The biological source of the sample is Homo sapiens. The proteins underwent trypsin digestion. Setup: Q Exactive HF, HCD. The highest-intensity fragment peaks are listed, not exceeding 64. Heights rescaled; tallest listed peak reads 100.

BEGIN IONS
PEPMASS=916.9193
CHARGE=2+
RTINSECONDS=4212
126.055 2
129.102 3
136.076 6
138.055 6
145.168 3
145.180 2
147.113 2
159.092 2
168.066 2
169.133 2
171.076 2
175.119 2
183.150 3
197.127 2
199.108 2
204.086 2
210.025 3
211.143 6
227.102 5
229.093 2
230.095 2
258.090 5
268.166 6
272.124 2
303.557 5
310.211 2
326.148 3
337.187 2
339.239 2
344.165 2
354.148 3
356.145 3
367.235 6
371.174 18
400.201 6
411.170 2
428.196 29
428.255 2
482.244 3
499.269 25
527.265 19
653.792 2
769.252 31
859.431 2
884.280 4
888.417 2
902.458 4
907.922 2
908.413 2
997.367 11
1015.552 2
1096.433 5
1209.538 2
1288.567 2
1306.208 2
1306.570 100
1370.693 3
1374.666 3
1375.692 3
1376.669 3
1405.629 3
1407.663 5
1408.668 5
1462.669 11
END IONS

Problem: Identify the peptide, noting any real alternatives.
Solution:
1) C(+57.02)PLGVPLVLDGC(+57.02)GC(+57.02)C(+57.02)R (confident)

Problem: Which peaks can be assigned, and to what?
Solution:
1306.570: y11
769.252: y6
428.196: b4
499.269: a5
527.265: b5
371.174: b3
997.367: y8
1462.669: y13
211.143: internal PL
400.201: a4
367.235: internal PLGV
268.166: internal PLG
1096.433: y9
258.090: b2
884.280: y7
183.150: internal PL-CO
1405.629: y12
169.133: internal VP-CO
230.095: a2
175.119: y1
908.413: p-NH3++
653.792: y11++
1288.567: y11-H2O
197.127: internal VP
907.922: p-H2O++
310.211: internal VPL

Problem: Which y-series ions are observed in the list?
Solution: y1, y6, y7, y8, y9, y11, y12 and y13.

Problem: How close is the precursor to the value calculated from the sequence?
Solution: The mass error is +2.1 ppm, as the calculated m/z is 916.9174.